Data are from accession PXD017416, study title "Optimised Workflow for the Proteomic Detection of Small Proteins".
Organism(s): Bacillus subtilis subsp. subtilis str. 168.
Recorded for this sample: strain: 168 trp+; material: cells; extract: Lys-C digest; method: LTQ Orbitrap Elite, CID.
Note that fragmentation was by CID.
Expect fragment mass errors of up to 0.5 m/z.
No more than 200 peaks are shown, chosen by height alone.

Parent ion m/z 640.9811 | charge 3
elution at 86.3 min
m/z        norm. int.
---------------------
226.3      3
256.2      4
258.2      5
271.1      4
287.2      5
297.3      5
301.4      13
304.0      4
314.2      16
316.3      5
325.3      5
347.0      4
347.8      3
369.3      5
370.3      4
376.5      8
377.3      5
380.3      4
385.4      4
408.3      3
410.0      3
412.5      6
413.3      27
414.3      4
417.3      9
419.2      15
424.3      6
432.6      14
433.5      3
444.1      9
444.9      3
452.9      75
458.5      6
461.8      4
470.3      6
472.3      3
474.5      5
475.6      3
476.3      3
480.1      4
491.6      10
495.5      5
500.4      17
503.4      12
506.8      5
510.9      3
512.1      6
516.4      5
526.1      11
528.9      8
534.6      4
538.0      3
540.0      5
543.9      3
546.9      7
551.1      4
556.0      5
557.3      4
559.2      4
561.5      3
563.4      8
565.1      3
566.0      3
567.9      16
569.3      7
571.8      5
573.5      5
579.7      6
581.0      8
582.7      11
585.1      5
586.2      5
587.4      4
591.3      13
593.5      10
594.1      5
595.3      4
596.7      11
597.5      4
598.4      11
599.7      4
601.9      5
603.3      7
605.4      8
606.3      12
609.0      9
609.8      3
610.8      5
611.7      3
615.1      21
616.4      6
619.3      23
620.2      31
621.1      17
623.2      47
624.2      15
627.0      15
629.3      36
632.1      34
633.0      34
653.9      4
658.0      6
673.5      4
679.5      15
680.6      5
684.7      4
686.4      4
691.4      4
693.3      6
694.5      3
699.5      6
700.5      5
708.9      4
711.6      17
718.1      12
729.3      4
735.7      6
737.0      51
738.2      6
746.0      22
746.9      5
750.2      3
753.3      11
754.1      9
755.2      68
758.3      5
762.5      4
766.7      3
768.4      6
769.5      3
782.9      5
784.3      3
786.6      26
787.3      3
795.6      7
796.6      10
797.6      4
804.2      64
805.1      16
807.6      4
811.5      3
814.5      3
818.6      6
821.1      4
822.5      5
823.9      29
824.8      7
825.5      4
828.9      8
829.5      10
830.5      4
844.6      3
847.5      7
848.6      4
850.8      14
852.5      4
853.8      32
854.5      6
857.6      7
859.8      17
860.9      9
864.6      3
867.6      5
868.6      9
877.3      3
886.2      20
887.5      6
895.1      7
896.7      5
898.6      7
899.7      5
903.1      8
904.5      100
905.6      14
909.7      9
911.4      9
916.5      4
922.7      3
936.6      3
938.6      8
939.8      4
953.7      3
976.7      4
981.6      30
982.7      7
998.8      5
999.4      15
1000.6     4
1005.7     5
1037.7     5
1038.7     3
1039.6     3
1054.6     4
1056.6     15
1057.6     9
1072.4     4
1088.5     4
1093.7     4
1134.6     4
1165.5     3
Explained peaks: 679.5 = y6+, 904.5 = y8+, 452.9 = y8++, 503.4 = y9++, 582.7 = y11++, 711.6 = y13++, 755.2 = y14++, 804.2 = y15++, 868.6 = y16++, 314.2 = b3+, 413.3 = b4+, 629.3 = b6+, 829.5 = b8+, 916.5 = b9+, 605.4 = y5-NH3+, 999.4 = b10-H2O+, 500.4 = b5+ or b10-H2O++, 414.3 = b4+ isotope, 680.6 = y6+ isotope, 830.5 = b8+ isotope, 905.6 = y8+ isotope, 1000.6 = b10-H2O+ isotope
Candidate: [Carbamyl]-AAQVSEEASTPQGFNTLK
Reliability: 90%
Molecular formula: C81H129N23O31 | Calculated monoisotopic mass: 1919.9225 Da | Precursor error: -0.5 ppm | Protein match: General stress protein 13 (yugI, P80870) | Organism: Bacillus subtilis | Precursor neutral mass: 1919.921 Da